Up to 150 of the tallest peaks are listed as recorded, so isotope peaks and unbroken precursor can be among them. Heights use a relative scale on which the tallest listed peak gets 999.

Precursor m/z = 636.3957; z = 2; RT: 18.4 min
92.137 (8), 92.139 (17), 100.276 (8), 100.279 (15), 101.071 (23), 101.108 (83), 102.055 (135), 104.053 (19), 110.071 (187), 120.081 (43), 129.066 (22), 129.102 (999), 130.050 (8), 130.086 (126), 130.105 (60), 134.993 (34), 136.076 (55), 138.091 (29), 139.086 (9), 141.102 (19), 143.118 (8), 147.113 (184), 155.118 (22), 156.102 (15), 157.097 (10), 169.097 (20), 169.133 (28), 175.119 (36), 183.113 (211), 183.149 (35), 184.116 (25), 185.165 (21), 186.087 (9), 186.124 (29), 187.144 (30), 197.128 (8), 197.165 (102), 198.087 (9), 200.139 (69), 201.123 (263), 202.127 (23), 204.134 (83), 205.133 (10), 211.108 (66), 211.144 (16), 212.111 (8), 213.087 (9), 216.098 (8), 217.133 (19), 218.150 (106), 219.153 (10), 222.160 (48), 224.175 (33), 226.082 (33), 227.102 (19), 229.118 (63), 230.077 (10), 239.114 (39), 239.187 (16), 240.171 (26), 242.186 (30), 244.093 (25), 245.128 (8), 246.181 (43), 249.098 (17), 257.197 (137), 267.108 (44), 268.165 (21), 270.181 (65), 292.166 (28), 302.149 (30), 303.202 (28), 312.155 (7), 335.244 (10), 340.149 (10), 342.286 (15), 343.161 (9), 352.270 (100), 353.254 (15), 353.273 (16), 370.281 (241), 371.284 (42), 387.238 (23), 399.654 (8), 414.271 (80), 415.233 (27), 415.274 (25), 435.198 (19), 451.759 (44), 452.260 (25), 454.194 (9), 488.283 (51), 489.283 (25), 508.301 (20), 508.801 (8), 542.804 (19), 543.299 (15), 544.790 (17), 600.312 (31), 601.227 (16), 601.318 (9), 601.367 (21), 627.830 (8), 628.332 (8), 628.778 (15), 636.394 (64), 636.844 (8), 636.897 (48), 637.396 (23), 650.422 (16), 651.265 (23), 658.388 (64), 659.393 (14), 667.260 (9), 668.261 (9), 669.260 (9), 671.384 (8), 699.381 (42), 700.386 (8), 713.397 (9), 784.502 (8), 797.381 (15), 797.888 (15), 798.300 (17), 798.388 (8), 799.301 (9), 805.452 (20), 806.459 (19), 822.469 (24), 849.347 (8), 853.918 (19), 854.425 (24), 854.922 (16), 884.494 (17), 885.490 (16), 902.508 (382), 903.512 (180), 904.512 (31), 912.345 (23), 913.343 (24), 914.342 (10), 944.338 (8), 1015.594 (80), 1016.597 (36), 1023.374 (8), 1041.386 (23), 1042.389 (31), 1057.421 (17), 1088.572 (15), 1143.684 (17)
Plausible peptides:
1. KKIPFGIGQVGK	very strong
Mods: none
Chemical formula: C60H102N16O14
Cleavages seen: 10 of 11
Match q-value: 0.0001
Protein: Glycine--tRNA ligase (glyS, C7GAH5)
Residues: 192-203
Order taken from the database: G8-Q9
Ions assigned:
101.071 imm. Q
101.108 a1
120.081 imm. F
129.102 y1-H2O
130.086 y1-NH3
130.105 y1-H2O M+1
147.113 y1
186.124 y2-H2O
204.134 y2
239.187 b2-H2O
240.171 b2-NH3
257.197 b2
302.149 PFG internal
303.202 y3
342.286 a3
352.270 b3-H2O
353.254 b3-NH3
353.273 b3-H2O M+1
370.281 b3
371.284 b3 M+1
415.233 IPFG internal
451.759 y9++
452.260 y9++ M+1
488.283 y5
489.283 y5 M+1
508.301 y10++
508.801 y10++ M+1
600.312 PFGIGQ internal
601.318 PFGIGQ internal M+1
601.367 y6
636.394 precursor++
636.897 precursor++ M+1
637.396 precursor++ M+2
658.388 y7
659.393 y7 M+1
784.502 b7
805.452 y8
806.459 y8 M+1
902.508 y9
903.512 y9 M+1
904.512 y9 M+2
1015.594 y10
1016.597 y10 M+1
1143.684 y11

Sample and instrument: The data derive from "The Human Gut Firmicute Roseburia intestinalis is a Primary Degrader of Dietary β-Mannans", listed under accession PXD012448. The sample derives from Roseburia intestinalis L1-82. Protease for the digest: trypsin. Fragmentation by HCD; spectra measured on Q Exactive.